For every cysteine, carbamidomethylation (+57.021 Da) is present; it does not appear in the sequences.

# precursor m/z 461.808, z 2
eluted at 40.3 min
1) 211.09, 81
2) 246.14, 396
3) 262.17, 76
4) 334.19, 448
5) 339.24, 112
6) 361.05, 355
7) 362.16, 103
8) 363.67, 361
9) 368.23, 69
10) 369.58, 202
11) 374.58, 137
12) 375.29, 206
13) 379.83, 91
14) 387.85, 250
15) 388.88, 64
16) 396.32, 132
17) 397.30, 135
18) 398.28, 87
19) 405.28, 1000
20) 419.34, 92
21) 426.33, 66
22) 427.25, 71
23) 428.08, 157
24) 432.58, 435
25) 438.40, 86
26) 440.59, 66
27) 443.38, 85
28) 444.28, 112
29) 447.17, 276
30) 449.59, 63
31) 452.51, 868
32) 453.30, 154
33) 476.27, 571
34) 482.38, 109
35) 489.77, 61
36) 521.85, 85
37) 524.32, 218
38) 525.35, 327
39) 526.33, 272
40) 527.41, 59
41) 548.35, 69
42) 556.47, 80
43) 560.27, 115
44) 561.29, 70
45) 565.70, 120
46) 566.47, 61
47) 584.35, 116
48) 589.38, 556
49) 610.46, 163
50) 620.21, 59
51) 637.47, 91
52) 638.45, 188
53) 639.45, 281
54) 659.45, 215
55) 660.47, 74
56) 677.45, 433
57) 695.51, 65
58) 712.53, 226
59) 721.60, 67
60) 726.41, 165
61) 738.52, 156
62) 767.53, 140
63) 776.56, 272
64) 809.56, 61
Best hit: no reliable match

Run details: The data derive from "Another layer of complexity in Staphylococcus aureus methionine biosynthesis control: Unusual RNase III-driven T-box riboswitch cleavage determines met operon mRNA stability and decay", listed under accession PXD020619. Sampled organism(s): Staphylococcus aureus subsp. aureus str. Newman. The digestion used trypsin. Fragmentation mode: CID. MS2 resolution: low (0.5 m/z tolerance).